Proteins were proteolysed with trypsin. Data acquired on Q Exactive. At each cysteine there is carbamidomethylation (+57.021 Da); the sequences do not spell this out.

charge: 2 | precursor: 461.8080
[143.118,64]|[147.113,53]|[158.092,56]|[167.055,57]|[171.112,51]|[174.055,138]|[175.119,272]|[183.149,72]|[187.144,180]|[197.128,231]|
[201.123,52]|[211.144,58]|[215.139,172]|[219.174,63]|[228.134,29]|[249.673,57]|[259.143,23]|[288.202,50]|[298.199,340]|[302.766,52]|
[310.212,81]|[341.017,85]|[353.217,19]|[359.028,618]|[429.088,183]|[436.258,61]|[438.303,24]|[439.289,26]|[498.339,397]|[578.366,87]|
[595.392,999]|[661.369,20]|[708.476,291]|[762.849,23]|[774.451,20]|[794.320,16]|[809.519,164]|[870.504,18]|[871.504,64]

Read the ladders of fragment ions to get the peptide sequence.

The neutral mass is 921.601 Da for the 2+ precursor at m/z 461.8080.

Stepping through the y ions from the C-terminus, beginning from water plus a proton (19.018):
y1 175.119: +156.101 = R
y2 288.202: +113.083 = L/I
y4 498.339: +210.137 = possibly L/I + P (order not shown)
y5 595.392: +97.053 = P
y6 708.476: +113.084 = L/I
y7 809.519: +101.043 = T
Last y ion to MH+: 113.09 = L/I

Result: LTLP{210.137}LR, incomplete where a mass is shown. L stands for leucine or isoleucine, which have the same mass.

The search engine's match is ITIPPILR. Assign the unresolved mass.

- PI: calculated 210.137, observed 210.137
Whole peptide: calculated 921.601 Da, measured 921.601.

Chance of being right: 99%
Marked peaks: 175.12 -> y(1), 288.20 -> y(2), 498.34 -> y(4), 249.67 -> y(4)++, 595.39 -> y(5), 298.20 -> y(5)++, 708.48 -> y(6), 809.52 -> y(7), 215.14 -> b(2), 158.09 -> y(1)-NH3, 578.37 -> y(5)-NH3, 197.13 -> b(2)-H2O, 310.21 -> b(3)-H2O, 187.14 -> a(2), 183.15 -> internal-IP-CO, 211.14 -> internal-IP